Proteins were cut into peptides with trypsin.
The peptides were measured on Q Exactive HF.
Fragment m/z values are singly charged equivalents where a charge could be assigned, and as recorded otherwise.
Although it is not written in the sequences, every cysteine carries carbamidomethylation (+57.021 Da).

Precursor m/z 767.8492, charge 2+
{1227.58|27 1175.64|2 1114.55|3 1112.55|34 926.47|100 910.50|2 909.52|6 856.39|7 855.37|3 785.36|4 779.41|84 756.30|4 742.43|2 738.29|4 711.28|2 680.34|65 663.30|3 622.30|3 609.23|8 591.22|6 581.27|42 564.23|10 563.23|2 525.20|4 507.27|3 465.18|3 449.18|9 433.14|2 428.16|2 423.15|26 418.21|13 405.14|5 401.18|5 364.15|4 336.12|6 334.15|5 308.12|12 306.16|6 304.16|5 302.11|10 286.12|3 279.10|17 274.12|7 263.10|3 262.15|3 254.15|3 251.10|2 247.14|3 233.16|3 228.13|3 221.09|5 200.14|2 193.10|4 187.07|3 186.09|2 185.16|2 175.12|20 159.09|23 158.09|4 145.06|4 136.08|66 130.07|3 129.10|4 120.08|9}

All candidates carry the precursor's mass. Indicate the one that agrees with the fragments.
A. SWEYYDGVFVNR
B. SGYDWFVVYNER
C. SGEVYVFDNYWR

SGYDWFVVYNER, candidate B. b and y ions matched to peaks: 2 for A, 15 for B and 2 for C.

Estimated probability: 0.99
Matched peaks: y1 at 175.12, y2 at 304.16, y3 at 418.21, y4 at 581.27, y5 at 680.34, y6 at 779.41, y7 at 926.47, y8 at 1112.55, y9 at 1227.58, b2 at 145.06, b3 at 308.12, b4 at 423.15, b5 at 609.23, b6 at 756.30, b7 at 855.37, y1-NH3 at 158.09, y3-NH3 at 401.18, b4-H2O at 405.14, b5-H2O at 591.22, b6-H2O at 738.29, int GY-CO at 193.10, int GY at 221.09, int FV at 247.14, int YD-CO at 251.10, int DW-CO at 274.12, int YD at 279.10, int DW at 302.11, int WF-CO at 306.16, int WF at 334.15, int GYD at 336.12, int YDW at 465.18, immonium F at 120.08, immonium Y at 136.08, immonium W at 159.09